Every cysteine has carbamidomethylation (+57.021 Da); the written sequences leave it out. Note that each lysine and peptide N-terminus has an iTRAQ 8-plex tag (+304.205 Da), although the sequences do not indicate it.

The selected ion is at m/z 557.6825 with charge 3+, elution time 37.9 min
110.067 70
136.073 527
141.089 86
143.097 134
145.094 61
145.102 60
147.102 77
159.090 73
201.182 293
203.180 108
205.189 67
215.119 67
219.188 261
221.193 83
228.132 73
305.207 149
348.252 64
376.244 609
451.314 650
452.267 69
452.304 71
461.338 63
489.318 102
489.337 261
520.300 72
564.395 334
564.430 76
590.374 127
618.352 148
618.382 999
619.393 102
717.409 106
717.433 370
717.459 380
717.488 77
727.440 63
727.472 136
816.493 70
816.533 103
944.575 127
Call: ALEVVQYIK (high, 99%)
Modified residues: only the fixed ones; Calculated mass: 1670.0228 Da; Precursor error: +1.7 ppm; Share of listed intensity explained: 59%; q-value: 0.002
Assigned peaks:
* 136.073 = Y immonium
* 228.132 = int VQ
* 348.252 = a1
* 376.244 = b1
* 451.314 = y1
* 461.338 = a2
* 489.337 = b2
* 564.395 = y2
* 590.374 = a3
* 618.382 = b3
* 717.433 = b4
* 727.472 = y3
* 944.575 = b6

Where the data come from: Sample: Arachis hypogaea. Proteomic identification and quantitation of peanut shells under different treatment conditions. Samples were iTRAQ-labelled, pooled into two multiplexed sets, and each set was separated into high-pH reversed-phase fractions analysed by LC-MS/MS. The sample: run type: fraction series; material: shell; extract: high-pH reversed-phase peptide fraction; itraq channels: mixed treatment conditions. The enzyme used for digestion was trypsin. The instrument in this experiment was TripleTOF 5600.